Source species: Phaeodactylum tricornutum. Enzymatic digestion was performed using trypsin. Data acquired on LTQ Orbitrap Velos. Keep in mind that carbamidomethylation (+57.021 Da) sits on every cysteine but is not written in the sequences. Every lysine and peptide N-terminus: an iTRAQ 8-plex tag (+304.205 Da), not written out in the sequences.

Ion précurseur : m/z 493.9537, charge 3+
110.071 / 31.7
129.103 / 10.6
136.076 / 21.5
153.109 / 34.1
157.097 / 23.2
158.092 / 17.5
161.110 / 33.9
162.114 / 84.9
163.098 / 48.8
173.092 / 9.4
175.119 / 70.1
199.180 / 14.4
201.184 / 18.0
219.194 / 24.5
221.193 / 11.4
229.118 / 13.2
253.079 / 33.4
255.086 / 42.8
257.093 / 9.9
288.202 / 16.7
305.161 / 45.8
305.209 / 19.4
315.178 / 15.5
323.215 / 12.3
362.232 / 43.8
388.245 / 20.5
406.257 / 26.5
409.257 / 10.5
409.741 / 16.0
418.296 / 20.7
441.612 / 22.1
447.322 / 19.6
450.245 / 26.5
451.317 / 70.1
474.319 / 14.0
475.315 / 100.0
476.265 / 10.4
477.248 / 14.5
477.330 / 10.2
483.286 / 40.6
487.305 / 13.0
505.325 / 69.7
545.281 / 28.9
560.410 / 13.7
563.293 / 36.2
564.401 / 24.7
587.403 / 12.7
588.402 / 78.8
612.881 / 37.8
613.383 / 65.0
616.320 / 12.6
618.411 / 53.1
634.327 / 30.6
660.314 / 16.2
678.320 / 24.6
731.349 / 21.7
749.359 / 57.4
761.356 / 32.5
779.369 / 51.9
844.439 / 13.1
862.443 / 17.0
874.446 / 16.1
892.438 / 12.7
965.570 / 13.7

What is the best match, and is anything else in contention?
  GLLITDTTWR, probability 0.99

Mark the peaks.
158.092 = y1-NH3, 175.119 = y1, 362.232 = b1, 447.322 = a2, 475.315 = b2, 545.281 = y4-H2O, 560.410 = a3, 563.293 = y4, 588.402 = b3, 660.314 = y5-H2O, 678.320 = y5, 761.356 = y6-H2O, 779.369 = y6, 874.446 = y7-H2O